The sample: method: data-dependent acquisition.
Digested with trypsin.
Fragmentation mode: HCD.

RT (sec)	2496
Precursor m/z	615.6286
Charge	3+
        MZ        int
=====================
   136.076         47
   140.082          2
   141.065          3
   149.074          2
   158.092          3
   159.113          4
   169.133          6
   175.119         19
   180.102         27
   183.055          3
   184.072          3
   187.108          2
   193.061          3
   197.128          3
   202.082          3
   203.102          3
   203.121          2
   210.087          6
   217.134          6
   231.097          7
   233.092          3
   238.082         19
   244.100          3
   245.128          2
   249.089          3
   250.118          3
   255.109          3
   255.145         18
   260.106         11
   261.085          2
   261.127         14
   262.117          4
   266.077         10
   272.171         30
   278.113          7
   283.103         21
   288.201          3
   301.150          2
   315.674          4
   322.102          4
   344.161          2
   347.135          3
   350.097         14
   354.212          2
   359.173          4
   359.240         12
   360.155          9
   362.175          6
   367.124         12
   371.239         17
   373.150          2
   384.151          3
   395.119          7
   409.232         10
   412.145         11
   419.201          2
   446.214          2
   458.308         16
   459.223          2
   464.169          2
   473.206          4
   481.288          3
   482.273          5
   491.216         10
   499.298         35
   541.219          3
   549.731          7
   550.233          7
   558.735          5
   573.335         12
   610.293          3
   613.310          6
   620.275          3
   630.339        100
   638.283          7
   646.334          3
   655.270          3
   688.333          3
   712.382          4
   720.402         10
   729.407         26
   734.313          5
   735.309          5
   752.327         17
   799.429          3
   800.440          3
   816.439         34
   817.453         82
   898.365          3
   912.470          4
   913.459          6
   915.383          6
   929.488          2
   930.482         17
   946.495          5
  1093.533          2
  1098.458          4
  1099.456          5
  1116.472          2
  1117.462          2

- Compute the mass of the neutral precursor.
  Mass (neutral) 1843.864 Da, computed as (m/z − 1.00728) × 3.

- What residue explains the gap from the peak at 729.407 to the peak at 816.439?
  The two peaks differ by 87.032; this matches serine (S), residue mass 87.032.

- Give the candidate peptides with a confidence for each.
  LM[Oxidation]TEFNYNSVMQVPR, firm

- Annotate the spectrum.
  630.34 y5, 136.08 imm. Y, 499.30 y4, 816.44 y7, 272.17 y2, 729.41 y6, 175.12 y1, 255.15 y2-NH3, 371.24 y3, 752.33 b6, 930.48 y8, 261.13 b2, 260.11 MQ internal, 491.22 b4, 638.28 b5, 231.10 TE internal, 278.11 NY internal, 913.46 y8-NH3, 362.18 b3, 915.38 b7, 613.31 y5-NH3, 1099.46 b9-H2O isotope, 482.27 y4-NH3, 734.31 b6-H2O, 315.67 y5++, 359.17 VMQ internal, 473.21 b4-H2O, 262.12 FN internal, 912.47 y8-H2O, 159.11 SV-CO internal, 1098.46 b9-H2O, 712.38 y6-NH3, 250.12 NY-CO internal, 620.28 b5-H2O, 184.07 NS-H2O internal, 898.37 b7-NH3, 203.10 TE-CO internal, 158.09 y1-NH3, 481.29 y4-H2O, 249.09 M[Oxidation]T internal, 610.29 a5, 202.08 NS internal, 197.13 b2-CH4SO, 688.33 b6-CH4SO, 187.11 SV internal, 344.16 b3-H2O, 354.21 y3-NH3, 301.15 NSV internal, 1116.47 b9

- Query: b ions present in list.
  b2, b3, b4, b5, b6, b7 and b9.

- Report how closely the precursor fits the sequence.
  By calculation the m/z is 615.6272, which means an error of +2.3 ppm.

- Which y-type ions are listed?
  y1, y2, y3, y4, y5, y6, y7 and y8.

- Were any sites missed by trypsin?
  The peptide contains none.